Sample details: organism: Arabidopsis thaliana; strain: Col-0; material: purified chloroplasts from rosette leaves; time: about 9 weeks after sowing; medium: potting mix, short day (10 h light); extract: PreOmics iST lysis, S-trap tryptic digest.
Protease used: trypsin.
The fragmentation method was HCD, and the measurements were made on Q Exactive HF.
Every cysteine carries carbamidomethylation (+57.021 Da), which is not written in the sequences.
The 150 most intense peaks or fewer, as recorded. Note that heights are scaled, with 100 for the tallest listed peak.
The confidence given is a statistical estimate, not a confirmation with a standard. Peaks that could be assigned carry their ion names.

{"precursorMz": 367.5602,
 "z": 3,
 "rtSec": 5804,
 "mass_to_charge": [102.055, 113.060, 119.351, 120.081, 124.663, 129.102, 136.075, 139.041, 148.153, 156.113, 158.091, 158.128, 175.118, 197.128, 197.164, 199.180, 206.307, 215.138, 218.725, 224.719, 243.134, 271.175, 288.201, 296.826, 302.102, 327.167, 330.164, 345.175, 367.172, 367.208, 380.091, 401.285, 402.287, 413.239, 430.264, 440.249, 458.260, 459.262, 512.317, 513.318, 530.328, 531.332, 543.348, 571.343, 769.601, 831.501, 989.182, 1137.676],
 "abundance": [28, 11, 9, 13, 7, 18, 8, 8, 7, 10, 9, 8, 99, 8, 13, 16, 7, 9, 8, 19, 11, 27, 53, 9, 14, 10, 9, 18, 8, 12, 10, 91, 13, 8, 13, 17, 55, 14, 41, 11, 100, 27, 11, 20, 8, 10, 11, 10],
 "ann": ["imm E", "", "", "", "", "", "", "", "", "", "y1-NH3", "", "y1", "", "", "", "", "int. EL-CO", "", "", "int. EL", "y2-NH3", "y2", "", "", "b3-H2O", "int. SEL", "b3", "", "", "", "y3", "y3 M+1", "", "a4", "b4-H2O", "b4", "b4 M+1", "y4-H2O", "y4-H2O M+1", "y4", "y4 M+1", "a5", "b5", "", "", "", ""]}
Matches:
#1 KSELLELIR (0.99)
Modified residues: none | Monoisotopic mass: 1099.6601 Da | Intensity explained: 72% | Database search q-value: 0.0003 | Neutral mass: 1099.659 Da